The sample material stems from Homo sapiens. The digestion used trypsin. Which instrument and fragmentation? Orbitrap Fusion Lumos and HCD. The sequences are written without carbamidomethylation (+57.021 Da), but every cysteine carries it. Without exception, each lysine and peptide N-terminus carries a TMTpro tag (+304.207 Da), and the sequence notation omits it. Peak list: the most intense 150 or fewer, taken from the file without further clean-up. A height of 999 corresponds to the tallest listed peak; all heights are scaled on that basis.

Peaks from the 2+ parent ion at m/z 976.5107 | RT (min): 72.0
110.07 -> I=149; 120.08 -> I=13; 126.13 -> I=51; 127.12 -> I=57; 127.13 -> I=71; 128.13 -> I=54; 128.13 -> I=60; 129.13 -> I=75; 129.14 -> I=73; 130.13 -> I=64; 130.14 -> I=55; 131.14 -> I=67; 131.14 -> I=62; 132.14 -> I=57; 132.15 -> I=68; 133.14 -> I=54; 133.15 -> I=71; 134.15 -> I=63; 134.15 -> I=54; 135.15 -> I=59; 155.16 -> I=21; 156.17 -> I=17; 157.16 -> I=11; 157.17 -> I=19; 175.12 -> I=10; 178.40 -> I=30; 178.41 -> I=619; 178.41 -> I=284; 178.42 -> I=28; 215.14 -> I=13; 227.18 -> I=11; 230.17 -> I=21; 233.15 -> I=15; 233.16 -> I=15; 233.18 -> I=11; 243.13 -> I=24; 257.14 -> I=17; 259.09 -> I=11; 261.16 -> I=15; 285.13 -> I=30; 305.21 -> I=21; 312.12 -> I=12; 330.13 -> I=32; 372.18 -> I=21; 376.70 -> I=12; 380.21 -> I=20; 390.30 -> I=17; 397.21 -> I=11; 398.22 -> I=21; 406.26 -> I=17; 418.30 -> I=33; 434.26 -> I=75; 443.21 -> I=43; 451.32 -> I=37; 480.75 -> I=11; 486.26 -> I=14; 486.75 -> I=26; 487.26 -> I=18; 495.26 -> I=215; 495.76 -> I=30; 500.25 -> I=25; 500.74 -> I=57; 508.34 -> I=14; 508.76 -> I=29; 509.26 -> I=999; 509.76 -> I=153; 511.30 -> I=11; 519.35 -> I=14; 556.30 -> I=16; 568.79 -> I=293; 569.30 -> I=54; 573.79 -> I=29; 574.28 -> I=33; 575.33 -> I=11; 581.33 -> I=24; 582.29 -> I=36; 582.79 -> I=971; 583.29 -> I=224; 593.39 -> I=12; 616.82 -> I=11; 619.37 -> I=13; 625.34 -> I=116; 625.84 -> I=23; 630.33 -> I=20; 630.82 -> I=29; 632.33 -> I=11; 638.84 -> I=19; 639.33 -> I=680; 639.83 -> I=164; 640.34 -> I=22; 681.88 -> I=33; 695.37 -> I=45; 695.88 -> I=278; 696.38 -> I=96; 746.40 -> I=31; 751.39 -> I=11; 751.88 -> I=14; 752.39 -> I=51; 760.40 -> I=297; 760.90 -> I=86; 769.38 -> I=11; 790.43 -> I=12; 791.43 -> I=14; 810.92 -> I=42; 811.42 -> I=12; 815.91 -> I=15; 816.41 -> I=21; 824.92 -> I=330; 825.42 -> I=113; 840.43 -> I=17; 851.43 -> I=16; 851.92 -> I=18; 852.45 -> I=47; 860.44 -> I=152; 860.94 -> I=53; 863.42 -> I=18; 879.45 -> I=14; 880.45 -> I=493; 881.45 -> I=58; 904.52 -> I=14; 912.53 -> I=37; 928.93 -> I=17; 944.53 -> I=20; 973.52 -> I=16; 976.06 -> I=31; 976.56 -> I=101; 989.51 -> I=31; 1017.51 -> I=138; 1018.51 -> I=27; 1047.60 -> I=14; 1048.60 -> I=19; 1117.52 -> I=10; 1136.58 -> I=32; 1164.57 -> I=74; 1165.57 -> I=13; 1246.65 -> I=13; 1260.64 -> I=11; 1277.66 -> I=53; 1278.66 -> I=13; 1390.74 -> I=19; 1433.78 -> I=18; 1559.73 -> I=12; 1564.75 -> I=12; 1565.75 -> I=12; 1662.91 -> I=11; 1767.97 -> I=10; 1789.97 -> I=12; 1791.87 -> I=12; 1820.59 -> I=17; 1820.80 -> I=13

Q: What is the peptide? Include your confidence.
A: EFNGQHFILEEAIT
Match confidence: very high

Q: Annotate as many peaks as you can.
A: 110.07 = immonium H, 120.08 = immonium F, 126.13 = reporter, 127.12 = reporter, 127.13 = reporter, 128.13 = reporter, 128.13 = reporter, 129.13 = reporter, 129.14 = reporter, 130.13 = reporter, 130.14 = reporter, 131.14 = reporter, 131.14 = reporter, 132.14 = reporter, 132.15 = reporter, 133.14 = reporter, 133.15 = reporter, 134.15 = reporter, 134.15 = reporter, 135.15 = reporter, 215.14 = y2-18, 227.18 = internal-IL, 233.15 = y2, 233.16 = internal-FI-28, 243.13 = internal-LE, 257.14 = internal-HF-28, 259.09 = internal-EE, 261.16 = internal-FI, 285.13 = internal-HF, 305.21 = cleaved tag, 312.12 = internal-EEA-18, 330.13 = internal-EEA, 372.18 = internal-LEE, 398.22 = internal-HFI, 406.26 = a1, 434.26 = b1, 443.21 = internal-LEEA, 511.30 = internal-HFIL, 573.79 = b7-18(2+), 574.28 = b7-17(2+), 581.33 = b2, 582.79 = b7(2+), 583.29 = b7(2+) isotope, 630.33 = b8-18(2+), 630.82 = b8-17(2+), 639.33 = b8(2+), 639.83 = b8(2+) isotope, 695.37 = b3, 695.88 = b9(2+), 696.38 = b9(2+) isotope, 751.39 = b10-18(2+), 751.88 = b10-17(2+), 752.39 = b4, 760.40 = b10(2+), 760.90 = b10(2+) isotope, 815.91 = b11-18(2+), 816.41 = b11-17(2+), 824.92 = b11(2+), 825.42 = b11(2+) isotope, 851.43 = b12-18(2+), 851.92 = b12-18(2+) isotope, 852.45 = a5, 860.44 = b12(2+), 860.94 = b12(2+) isotope, 863.42 = b5-17, 880.45 = b5, 881.45 = b5 isotope, 989.51 = a6, 1017.51 = b6, 1018.51 = b6 isotope, 1136.58 = a7, 1164.57 = b7, 1165.57 = b7 isotope, 1260.64 = b8-17, 1277.66 = b8, 1278.66 = b8 isotope, 1390.74 = b9

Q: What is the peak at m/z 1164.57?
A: You are looking at b7 at m/z 1164.57, which corresponds to the first 7 residues (EFNGQHF), charge 1+.